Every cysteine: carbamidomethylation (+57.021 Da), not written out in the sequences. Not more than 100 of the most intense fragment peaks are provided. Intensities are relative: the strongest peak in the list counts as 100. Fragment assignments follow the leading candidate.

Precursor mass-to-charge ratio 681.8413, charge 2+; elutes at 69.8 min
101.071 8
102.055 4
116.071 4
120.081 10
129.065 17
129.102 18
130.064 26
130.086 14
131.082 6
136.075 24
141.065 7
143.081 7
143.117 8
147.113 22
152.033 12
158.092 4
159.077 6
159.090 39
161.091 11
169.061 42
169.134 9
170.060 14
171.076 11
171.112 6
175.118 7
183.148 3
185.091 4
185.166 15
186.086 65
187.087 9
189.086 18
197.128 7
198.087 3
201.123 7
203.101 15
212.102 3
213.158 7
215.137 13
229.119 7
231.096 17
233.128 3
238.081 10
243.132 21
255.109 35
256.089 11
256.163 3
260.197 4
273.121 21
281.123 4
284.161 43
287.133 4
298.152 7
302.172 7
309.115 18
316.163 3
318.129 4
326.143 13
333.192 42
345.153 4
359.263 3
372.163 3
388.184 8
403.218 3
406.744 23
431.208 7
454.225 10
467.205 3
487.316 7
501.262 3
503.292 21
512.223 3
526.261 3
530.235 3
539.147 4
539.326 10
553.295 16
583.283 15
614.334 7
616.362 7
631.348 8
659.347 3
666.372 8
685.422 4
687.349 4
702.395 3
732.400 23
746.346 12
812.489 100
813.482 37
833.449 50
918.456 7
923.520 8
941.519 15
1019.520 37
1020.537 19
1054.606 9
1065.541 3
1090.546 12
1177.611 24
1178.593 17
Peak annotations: 147.113 -> y1 +K; 333.192 -> y2 +W; 503.292 -> y4 +GI; 631.348 -> y5 +Q; 732.400 -> y6 +T; 833.449 -> y7 +T; 1019.520 -> y8 +W; 1090.546 -> y9 +A; 1177.611 -> y10 +S; 186.086 -> b2 +GQ; 273.121 -> b3 +S; 530.235 -> b5 +AW; 129.102 -> y1-H2O; 130.086 -> y1-NH3; 316.163 -> y2-NH3; 614.334 -> y5-NH3; 501.262 -> y8-H2O^2; 169.061 -> b2-NH3; 255.109 -> b3-H2O; 256.089 -> b3-NH3; 326.143 -> b4-H2O; 512.223 -> b5-H2O; 158.092 -> a2; 287.133 -> internal QSA; 345.153 -> internal SAW; 388.184 -> internal TTQG; 101.071 -> immonium Q; 159.090 -> immonium W
Call: GQSAWTTQGIWK
Probability: 99%
PTMs: none; Chemical formula: C62H91N17O18; Monoisotopic mass: 1361.6728 Da; Share of listed intensity explained: 40%; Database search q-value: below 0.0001; From protein: Mitochondrial peculiar membrane protein 1 (MPM1, P40364); Protein positions: 85-96; Taxon: Saccharomyces cerevisiae; Neutral mass: 1361.668 Da

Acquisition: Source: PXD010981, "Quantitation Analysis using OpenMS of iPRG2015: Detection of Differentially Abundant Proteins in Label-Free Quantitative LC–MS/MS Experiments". Derived from Saccharomyces cerevisiae. Experimental condition: strain: S288c (ATCC 204508); material: tryptic digest of whole cells with spiked-in protein digests; spike-in mixture: sample 1. enzyme=trypsin. How were the spectra acquired? On Q Exactive, using HCD.